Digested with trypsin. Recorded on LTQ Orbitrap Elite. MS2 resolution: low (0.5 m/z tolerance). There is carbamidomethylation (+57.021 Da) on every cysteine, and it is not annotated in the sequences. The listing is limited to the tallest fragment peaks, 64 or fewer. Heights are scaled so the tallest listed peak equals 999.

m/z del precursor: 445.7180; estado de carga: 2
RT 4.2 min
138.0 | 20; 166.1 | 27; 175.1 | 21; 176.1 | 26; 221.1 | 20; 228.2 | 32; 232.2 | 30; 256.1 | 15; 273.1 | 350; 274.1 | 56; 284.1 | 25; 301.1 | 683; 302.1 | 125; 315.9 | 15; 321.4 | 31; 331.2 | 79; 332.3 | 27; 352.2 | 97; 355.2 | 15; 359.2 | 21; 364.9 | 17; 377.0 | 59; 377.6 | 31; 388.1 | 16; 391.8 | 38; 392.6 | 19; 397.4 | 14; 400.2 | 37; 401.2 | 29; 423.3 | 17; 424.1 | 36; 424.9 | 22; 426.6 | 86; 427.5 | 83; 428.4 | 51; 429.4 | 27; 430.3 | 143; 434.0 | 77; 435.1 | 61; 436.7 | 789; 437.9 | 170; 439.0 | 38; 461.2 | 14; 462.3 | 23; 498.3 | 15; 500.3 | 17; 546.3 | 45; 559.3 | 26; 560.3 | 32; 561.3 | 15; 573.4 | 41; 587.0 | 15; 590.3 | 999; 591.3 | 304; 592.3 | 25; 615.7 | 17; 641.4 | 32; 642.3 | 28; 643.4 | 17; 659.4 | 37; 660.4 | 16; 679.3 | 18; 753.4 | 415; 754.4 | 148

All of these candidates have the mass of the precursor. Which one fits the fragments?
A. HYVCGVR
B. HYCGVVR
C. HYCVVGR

C, peptide HYCVVGR.

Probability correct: 99%
Assignments:
175.1,y1+
232.2,y2+
331.2,y3+
430.3,y4+
590.3,y5+
753.4,y6+
301.1,b2+
560.3,b4+
659.4,b5+
573.4,y5-NH3+
273.1,a2+
436.7,p-H2O++
561.3,b4+ 13C
591.3,y5+ 13C
660.4,b5+ 13C
754.4,y6+ 13C